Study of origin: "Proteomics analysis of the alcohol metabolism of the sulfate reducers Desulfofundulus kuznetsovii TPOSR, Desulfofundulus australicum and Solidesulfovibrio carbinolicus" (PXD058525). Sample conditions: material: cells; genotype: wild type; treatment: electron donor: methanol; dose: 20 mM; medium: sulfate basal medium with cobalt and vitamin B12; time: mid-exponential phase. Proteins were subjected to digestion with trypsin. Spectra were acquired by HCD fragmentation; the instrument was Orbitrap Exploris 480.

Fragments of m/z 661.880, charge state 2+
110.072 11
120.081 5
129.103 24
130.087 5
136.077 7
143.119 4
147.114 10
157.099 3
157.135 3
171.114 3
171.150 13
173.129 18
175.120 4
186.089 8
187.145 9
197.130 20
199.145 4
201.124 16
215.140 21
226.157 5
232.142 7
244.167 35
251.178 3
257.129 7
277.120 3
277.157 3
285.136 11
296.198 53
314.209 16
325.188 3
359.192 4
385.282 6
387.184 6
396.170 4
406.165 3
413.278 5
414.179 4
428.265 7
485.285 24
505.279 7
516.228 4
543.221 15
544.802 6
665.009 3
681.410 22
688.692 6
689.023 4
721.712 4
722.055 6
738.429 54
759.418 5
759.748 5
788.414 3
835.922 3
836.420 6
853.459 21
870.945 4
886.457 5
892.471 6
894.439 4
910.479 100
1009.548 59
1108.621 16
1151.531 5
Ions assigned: y1 +R at 175.120; y2 +G at 232.142; y4 +PV at 428.265; y5 +G at 485.285; y7 +PV at 681.410; y8 +G at 738.429; y9 +D at 853.459; y10 +G at 910.479; y11 +V at 1009.548; y11(2+) at 505.279; y12 +V at 1108.621; b2 +LT at 215.140; b3 +V at 314.209; b4 +V at 413.278; y10-H2O at 892.471; b2-H2O at 197.130; b3-H2O at 296.198; a2 at 187.145; a4 at 385.282; internal VG-CO at 129.103; internal VG at 157.099; internal VV-CO at 171.150; internal TV-CO at 173.129; internal VV at 199.145; internal TV at 201.124
Possible identities:
* LTVVGDGPVGPVGR [confident]
PTMs: none; Elemental formula: C58H99N17O18; Calculated monoisotopic mass: 1321.7354 Da; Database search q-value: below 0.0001; Observed mass: 1321.745 Da